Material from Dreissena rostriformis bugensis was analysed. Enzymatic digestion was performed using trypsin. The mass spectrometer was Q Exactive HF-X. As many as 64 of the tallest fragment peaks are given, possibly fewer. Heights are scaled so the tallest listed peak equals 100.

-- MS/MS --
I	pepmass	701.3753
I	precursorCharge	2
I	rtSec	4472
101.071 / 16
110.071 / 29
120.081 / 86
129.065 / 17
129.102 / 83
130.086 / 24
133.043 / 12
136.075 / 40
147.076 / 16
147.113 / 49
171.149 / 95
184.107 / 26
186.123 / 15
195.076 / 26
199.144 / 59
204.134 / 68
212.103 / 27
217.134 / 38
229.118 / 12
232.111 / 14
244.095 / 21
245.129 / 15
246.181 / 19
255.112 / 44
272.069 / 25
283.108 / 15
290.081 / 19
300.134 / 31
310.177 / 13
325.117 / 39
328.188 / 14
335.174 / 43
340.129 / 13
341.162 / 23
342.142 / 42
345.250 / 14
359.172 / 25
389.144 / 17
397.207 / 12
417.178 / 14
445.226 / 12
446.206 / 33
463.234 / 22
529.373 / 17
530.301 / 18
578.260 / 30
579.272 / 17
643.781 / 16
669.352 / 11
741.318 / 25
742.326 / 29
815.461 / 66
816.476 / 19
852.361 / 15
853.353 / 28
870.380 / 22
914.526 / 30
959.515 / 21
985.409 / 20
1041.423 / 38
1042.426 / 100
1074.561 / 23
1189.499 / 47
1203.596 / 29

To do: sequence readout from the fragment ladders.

For the precursor at m/z 701.3753 in charge state 2+, the neutral mass is 1400.736 Da.

Stepping through the y ions from the C-terminus, beginning from water plus a proton (19.018):
y1 147.113: +128.095 = K
y2 246.181: +99.068 = V
y3 345.250: +99.069 = V
y5 529.373: +184.123 = a mass that would fit A + L/I
y? 815.461: +286.088 = residues not identified by this step
y? 914.526: +99.065 = V
y? 1074.561: +160.035 = C(+57.02)
y? 1203.596: +129.035 = E
The last y ion falls 198.15 short of MH+, which corresponds to tentatively V + V

Take a proton (1.007) as the start and read the b series from the N-terminus:
b2 199.144: +198.137 = tentatively V + V
b3 328.188: +129.044 = E

Result: [gap 198.137]EC[+57.0215]V[gap 286.088][gap 184.123]VVK, incomplete where a mass is shown.

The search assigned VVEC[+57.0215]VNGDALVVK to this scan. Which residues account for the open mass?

198.137 Da is VV, whose residues add up to 198.137.
286.088 Da is NGD, whose residues add up to 286.091.
184.123 Da is AL, whose residues add up to 184.121.
Its calculated mass is 1400.733 Da, and the precursor gives 1400.736.

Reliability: 99%
Annotated peaks: a2+ (171.15) | y1-H2O+ (129.10) | y8+ (815.46) | b2+ (199.14) | y1+ (147.11) | y9+ (914.53) | y11+ (1203.60) | b7-NH3+ (741.32) | y1-NH3+ (130.09) | y10+ (1074.56) | int(GDA) (244.10) | y2+ (246.18) | y5+ (529.37) | y3+ (345.25) | b3+ (328.19) | b3-H2O+ (310.18) | immonium C(cam) (133.04)